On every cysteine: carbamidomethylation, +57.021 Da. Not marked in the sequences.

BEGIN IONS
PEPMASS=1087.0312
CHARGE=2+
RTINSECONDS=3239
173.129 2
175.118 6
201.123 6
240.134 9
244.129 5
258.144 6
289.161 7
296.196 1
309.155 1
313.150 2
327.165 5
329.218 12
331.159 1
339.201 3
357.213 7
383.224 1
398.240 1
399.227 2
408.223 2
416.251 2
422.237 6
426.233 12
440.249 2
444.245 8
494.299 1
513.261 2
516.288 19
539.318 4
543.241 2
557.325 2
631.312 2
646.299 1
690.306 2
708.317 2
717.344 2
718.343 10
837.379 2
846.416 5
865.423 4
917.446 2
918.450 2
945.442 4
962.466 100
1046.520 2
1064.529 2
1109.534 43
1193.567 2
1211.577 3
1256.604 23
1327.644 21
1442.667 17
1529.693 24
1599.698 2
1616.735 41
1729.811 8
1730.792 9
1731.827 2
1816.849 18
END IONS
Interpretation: LSGVSLSSDAFFPFSDNINR (99%)
Modified residues: none | Formula: C97H145N25O32 | Theoretical neutral mass: 2172.0487 Da | Backbone bonds with an ion: 17 of 19 | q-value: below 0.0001 | Taxon: Nezara viridula | Observed mass: 2172.048 Da | Stretches of unproven order: L1-S2, N17-I18
Marked peaks:
- 175.118: y_1+ +R
- 289.161: y_2+ +N
- 516.288: y_4+ +NI
- 631.312: y_5+ +D
- 718.343: y_6+ +S
- 865.423: y_7+ +F
- 962.466: y_8+ +P
- 1109.534: y_9+ +F
- 1256.604: y_10+ +F
- 1327.644: y_11+ +A
- 1442.667: y_12+ +D
- 1529.693: y_13+ +S
- 1616.735: y_14+ +S
- 1729.811: y_15+ +L
- 1816.849: y_16+ +S
- 201.123: b_2+ +LS
- 258.144: b_3+ +G
- 357.213: b_4+ +V
- 444.245: b_5+ +S
- 557.325: b_6+ +L
- 846.416: b_9+ +SSD
- 917.446: b_10+ +A
- 1064.529: b_11+ +F
- 1211.577: b_12+ +F
- 945.442: y_8-NH3+
- 1599.698: y_14-NH3+
- 240.134: b_3-H2O+
- 339.201: b_4-H2O+
- 426.233: b_5-H2O+
- 539.318: b_6-H2O+
- 1046.520: b_11-H2O+
- 1193.567: b_12-H2O+
- 173.129: a_2+
- 329.218: a_4+
- 416.251: a_5+
- 244.129: internal-SGV
- 331.159: internal-SGVS
- 918.450: b_10+ isotope

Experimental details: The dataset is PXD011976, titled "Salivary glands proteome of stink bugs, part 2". The origin of the sample is Nezara viridula. Sample details: material: salivary glands; sex and stage: mature female; extract: soluble protein extract, trypsin digest. The proteins had been digested by trypsin. Analysis was carried out on Q Exactive Plus.